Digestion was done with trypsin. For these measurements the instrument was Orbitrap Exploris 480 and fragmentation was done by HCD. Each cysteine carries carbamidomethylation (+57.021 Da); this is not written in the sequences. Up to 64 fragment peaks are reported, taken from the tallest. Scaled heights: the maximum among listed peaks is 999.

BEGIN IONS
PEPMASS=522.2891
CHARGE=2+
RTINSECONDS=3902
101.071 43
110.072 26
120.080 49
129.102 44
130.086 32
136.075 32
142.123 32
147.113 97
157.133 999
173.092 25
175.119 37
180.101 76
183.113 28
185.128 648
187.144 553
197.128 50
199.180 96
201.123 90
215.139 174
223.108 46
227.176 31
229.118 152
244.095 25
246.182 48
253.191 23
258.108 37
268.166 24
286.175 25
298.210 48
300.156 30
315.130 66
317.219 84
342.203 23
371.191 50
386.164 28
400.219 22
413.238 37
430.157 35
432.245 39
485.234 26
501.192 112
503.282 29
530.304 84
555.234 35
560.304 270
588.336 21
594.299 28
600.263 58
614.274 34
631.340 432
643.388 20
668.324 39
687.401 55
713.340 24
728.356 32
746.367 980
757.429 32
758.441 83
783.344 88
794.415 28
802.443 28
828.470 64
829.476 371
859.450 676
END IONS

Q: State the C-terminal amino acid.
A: Lysine [K].

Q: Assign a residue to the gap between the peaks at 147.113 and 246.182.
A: gap=99.069; residue=valine (V); residue mass=99.068

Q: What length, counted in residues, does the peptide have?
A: Residues: 11.

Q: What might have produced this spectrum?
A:
* ALIDAGADAVK, probability 0.99

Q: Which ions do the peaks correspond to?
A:
- 147.113: y1
- 246.182: y2
- 317.219: y3
- 432.245: y4
- 503.282: y5
- 560.304: y6
- 631.340: y7
- 746.367: y8
- 859.450: y9
- 185.128: b2
- 298.210: b3
- 413.238: b4
- 129.102: y1-H2O
- 130.086: y1-NH3
- 728.356: y8-H2O
- 157.133: a2
- 199.180: internal LI-CO
- 201.123: internal ID-CO
- 227.176: internal LI
- 229.118: internal ID
- 244.095: internal DAG
- 258.108: internal ADA
- 300.156: internal IDA
- 315.130: internal DAGA
- 342.203: internal LID

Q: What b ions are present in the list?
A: b2, b3 and b4.

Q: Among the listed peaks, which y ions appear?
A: y1, y2, y3, y4, y5, y6, y7, y8 and y9.